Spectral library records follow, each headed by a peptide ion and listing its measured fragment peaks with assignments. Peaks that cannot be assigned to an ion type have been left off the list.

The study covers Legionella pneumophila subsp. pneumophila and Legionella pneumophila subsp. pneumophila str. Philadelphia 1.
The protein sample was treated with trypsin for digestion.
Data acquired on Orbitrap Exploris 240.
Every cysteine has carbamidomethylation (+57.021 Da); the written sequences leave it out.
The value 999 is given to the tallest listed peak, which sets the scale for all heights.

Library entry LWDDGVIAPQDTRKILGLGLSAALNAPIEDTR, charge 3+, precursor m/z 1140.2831
272.124: 97 <int DGV> / 272.174: 164 <a2+> / 276.166: 778 <y2+>
300.172: 176 <b2+> / 387.150: 152 <int DDGV> / 415.198: 112 <b3+>
587.245: 102 <b5+> / 658.316: 238 <a6+> / 686.311: 313 <b6+>
730.375: 275 <y6+> / 799.394: 136 <b7+> / 801.405: 151 <y7+>
870.438: 99 <b8+> / 915.452: 258 <y8+> / 1028.536: 173 <y9+>
1099.579: 230 <y10+> / 1105.140: 390 <y21++> / 1134.611: 139 <prec-NH3+++>
1170.621: 147 <y11+> / 1257.649: 275 <y12+> / 1266.708: 131 <y24-NH3++>
1275.207: 999 <y24++> / 1310.731: 662 <y25++> / 1367.273: 585 <y26++>
1427.758: 184 <y14+> / 1445.307: 149 <y28++> / 1502.833: 98 <y29++>
1560.332: 267 <y30++> / 1597.856: 122 <y16+>
Confidence in the match: 0.99